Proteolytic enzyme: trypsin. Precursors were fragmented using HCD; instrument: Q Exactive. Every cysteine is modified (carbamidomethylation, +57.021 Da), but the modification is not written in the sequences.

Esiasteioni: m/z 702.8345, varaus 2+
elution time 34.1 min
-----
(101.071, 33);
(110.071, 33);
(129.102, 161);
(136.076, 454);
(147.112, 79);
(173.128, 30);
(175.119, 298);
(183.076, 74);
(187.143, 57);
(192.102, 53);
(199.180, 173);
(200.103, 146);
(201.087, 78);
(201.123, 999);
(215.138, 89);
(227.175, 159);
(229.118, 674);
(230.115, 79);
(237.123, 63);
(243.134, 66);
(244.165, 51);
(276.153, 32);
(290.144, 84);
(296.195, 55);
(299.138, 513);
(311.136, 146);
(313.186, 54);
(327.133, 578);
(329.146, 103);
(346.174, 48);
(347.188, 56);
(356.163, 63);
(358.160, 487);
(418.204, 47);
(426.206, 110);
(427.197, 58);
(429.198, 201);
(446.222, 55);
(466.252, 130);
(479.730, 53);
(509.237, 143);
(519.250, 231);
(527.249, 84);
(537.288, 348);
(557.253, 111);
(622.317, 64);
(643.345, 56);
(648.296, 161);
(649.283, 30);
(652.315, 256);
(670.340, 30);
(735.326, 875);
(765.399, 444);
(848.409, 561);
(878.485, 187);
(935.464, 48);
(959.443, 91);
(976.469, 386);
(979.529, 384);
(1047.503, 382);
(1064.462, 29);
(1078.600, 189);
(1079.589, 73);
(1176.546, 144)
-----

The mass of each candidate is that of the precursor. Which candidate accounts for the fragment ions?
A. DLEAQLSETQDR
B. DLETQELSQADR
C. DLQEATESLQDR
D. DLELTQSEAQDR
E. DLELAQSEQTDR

It's A: DLEAQLSETQDR.

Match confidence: confident
Peak assignments: y1 (175.119); y2 (290.144); y3 (418.204); y4 (519.250); y5 (648.296); y6 (735.326); y7 (848.409); y8 (976.469); y9 (1047.503); y10 (1176.546); b2 (229.118); b3 (358.160); b4 (429.198); b5 (557.253); b6 (670.340); y8-NH3 (959.443); y8-H2O^2 (479.730); a2 (201.123); internal-EA-H2O (183.076); internal-AQ (200.103); internal-EA (201.087); internal-LE-CO (215.138); internal-TQ (230.115); internal-LE (243.134); internal-EAQ-H2O (311.136); internal-AQL (313.186); internal-EAQ (329.146); imm Q (101.071)